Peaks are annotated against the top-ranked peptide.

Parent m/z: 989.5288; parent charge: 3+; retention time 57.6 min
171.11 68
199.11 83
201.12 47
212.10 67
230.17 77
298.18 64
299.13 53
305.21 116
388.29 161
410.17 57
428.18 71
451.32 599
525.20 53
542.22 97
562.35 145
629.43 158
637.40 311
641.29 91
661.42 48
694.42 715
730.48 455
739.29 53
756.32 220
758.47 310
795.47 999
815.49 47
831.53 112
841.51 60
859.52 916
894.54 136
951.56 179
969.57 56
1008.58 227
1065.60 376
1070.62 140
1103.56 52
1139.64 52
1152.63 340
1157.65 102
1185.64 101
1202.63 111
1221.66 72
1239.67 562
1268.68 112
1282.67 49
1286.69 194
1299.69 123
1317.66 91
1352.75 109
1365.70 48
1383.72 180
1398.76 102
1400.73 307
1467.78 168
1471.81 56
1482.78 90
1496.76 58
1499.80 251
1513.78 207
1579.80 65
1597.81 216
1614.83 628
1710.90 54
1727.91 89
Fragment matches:
mz,ion
795.47,y4
859.52,b5
694.42,y3
1614.83,b12
451.32,y1
1239.67,y10
730.48,b4
1065.60,y8
1152.63,y9
637.40,y2
758.47,int(PVK[+304.2071]E)
1400.73,b10
1499.80,b11
1008.58,y7
1597.81,b12-NH3
1286.69,b9
1383.72,b10-NH3
951.56,y6
1467.78,y12
629.43,int(PVK[+304.2071])
562.35,int(K[+304.2071]E)
1070.62,b7
894.54,y5
305.21,whole tag
831.53,a5
1268.68,b9-H2O
1352.75,y11
1157.65,b8
542.22,int(PNSEN)
641.29,int(PNSENV)
1482.78,b11-NH3
1727.91,b13
199.11,b2
1221.66,y10-H2O
428.18,int(EPNS)
171.11,a2
212.10,int(PN)
298.18,b3
841.51,b5-H2O
1471.81,a11
969.57,int(PVK[+304.2071]EPN)
1710.90,b13-NH3
299.13,int(PNS)
1139.64,b8-H2O
661.42,int(VK[+304.2071]E)
201.12,int(IS)
Proposed peptide: TPVK[+304.2071]EPNSENVDISSGGGVTGWK[+304.2071] [99%]
Modifications: a TMTpro tag on K4 and a TMTpro tag on K23; Theoretical neutral mass: 2965.5642 Da; Intensity explained: 86%; Bonds covered: 20 of 22; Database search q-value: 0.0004; Neutral mass: 2965.565 Da

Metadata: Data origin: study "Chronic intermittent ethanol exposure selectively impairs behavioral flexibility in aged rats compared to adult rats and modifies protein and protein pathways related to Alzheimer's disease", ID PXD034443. The sample was obtained from Rattus norvegicus. Sample details: material: hippocampus; time: young adult (8 weeks old at start); tmt mix: ethanol gavage and water gavage rats; fraction: 21. The digesting enzyme was trypsin. Note that the instrument was Q Exactive HF.